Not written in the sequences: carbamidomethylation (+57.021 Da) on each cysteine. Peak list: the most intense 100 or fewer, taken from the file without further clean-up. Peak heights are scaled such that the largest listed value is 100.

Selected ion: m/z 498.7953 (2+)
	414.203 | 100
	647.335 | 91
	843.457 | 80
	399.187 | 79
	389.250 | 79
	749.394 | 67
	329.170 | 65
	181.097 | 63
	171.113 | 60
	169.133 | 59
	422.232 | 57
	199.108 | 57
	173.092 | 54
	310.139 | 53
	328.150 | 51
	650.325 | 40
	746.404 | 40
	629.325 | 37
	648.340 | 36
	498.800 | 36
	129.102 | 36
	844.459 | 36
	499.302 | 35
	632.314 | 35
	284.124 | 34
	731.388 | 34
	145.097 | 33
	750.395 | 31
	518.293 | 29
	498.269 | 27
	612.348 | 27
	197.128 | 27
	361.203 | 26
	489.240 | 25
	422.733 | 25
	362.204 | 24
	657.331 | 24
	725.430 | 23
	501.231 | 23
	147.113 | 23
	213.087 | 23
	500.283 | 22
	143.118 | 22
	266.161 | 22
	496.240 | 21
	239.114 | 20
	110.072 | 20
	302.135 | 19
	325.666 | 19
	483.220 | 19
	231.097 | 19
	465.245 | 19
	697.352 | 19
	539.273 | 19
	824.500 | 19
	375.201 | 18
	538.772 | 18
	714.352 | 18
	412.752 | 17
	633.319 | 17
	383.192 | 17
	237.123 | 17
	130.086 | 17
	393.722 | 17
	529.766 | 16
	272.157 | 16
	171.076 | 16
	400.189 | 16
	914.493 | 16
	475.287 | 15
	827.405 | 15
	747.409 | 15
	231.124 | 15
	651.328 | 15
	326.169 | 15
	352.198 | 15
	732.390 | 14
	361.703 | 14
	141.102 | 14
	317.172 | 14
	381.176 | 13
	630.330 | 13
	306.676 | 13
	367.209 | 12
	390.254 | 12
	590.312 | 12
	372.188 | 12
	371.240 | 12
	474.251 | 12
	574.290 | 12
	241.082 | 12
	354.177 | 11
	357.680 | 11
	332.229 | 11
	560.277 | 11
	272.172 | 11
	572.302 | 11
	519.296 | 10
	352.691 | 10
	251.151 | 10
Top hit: TAVLHISQK [90%]
Monoisotopic mass: 995.5764 Da; Precursor error: -0.3 ppm; Explained intensity: 12%; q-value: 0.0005; Protein's organism: Phaffia rhodozyma
Identified fragments: {"147.11": "y1", "475.29": "y4", "612.35": "y5", "306.68": "y5^2+", "725.43": "y6", "824.50": "y7", "412.75": "y7^2+", "173.09": "b2", "272.16": "b3", "129.10": "y1-H2O", "130.09": "y1-NH3", "145.10": "a2", "110.07": "H immonium"}

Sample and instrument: Sample source (organism): Phaffia rhodozyma. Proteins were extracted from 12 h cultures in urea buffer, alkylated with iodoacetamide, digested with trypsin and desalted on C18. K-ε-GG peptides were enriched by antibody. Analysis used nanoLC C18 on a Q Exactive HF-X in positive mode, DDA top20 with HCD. The sample: strain: CBS 6938; material: cells; time: 12 h culture; extract: K-ε-GG ubiquitin remnant peptide enrichment. Peptides were produced with trypsin as the protease. Fragmentation by HCD; spectra measured on Q Exactive HF-X.